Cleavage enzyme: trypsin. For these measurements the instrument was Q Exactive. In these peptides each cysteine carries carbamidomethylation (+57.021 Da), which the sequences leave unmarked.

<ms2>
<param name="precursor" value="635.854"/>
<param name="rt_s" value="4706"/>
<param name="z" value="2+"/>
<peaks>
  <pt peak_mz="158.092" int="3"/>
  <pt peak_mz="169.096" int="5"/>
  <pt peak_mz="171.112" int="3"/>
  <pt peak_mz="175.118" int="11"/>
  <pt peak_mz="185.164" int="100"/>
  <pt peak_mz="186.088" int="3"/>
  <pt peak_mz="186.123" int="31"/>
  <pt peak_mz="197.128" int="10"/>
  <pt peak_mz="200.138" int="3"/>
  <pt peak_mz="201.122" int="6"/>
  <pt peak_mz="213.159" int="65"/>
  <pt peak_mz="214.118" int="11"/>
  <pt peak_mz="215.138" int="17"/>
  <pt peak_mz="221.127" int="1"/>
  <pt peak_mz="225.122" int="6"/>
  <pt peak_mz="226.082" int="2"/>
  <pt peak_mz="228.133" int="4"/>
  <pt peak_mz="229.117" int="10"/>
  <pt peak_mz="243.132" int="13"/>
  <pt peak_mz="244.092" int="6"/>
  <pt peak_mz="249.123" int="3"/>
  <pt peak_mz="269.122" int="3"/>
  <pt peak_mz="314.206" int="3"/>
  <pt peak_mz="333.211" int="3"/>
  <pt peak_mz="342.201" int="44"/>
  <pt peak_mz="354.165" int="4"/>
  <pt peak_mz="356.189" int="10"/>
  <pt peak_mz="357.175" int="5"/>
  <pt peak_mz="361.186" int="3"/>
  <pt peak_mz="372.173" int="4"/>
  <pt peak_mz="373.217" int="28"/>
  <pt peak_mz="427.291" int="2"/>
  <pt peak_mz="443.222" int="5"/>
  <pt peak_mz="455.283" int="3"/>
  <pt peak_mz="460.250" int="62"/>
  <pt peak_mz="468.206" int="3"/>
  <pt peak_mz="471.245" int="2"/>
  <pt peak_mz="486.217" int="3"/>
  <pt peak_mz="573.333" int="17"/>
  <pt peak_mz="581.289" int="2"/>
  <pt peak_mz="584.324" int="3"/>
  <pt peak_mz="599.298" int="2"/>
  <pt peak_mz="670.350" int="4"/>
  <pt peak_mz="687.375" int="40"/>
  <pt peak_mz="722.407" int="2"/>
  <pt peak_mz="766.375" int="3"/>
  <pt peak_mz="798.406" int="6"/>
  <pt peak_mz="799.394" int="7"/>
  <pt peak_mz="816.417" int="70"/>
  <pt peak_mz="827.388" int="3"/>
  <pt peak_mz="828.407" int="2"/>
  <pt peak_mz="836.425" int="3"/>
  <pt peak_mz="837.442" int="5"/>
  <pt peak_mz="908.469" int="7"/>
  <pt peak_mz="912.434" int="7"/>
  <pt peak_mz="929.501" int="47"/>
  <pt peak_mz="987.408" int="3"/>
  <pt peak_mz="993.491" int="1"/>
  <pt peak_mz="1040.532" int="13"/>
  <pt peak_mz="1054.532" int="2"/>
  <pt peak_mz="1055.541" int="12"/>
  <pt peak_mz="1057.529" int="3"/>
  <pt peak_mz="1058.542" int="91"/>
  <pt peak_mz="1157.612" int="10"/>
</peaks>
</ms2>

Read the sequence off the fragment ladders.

Charge 2+ and m/z 635.854 put the neutral mass of the precursor at 1269.693 Da.

The y ladder begins at 19.018 (water plus a proton) and is read from the C-terminus:
y1 175.118: +156.100 = R
y3 373.217: +198.099 = a gap, perhaps P + T
y4 460.250: +87.033 = S
y5 573.333: +113.083 = L/I
y6 687.375: +114.042 = N
y7 816.417: +129.042 = E
y8 929.501: +113.084 = L/I
y9 1058.542: +129.041 = E
y10 1157.612: +99.070 = V
Delta (MH+ - last y): 113.09 = L/I

b series, N-terminal end first, starting from the mass of a proton (1.007):
b2 213.159: +212.152 = a gap, perhaps L/I + V
b3 342.201: +129.042 = E
b4 455.283: +113.082 = L/I
b5 584.324: +129.041 = E

Reading, N- to C-terminus: LVELENLS[198.099]R (unresolved stretches are given as masses). Mass does not tell L from I, so L stands for either.

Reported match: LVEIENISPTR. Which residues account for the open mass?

198.099 = PT (calculated 198.100)
The peptide's calculated mass is 1269.693 Da.

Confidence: 99%
Assigned peaks: 158.092 [y1-NH3] | 175.118 [y1] | 185.164 [a2] | 200.138 [int(NI-CO)] | 201.122 [int(IS)] | 213.159 [b2] | 215.138 [int(EI-CO)] | 225.122 [int(EI-H2O)] | 226.082 [int(EN-H2O)] | 228.133 [int(NI)] | 229.117 [int(VE)] | 243.132 [int(EI)] | 244.092 [int(EN)] | 314.206 [a3] | 342.201 [b3] | 354.165 [int(EIE-H2O)] | 356.189 [y3-NH3] | 357.175 [int(IEN)] | 372.173 [int(EIE)] | 373.217 [y3] | 427.291 [a4] | 443.222 [y4-NH3] | 455.283 [b4] | 460.250 [y4] | 471.245 [int(VEIE)] | 486.217 [int(EIEN)] | 573.333 [y5] | 584.324 [b5] | 670.350 [y6-NH3] | 687.375 [y6] | 798.406 [y7-H2O] | 799.394 [y7-NH3] | 816.417 [y7] | 929.501 [y8] | 1040.532 [y9-H2O] | 1058.542 [y9] | 1157.612 [y10]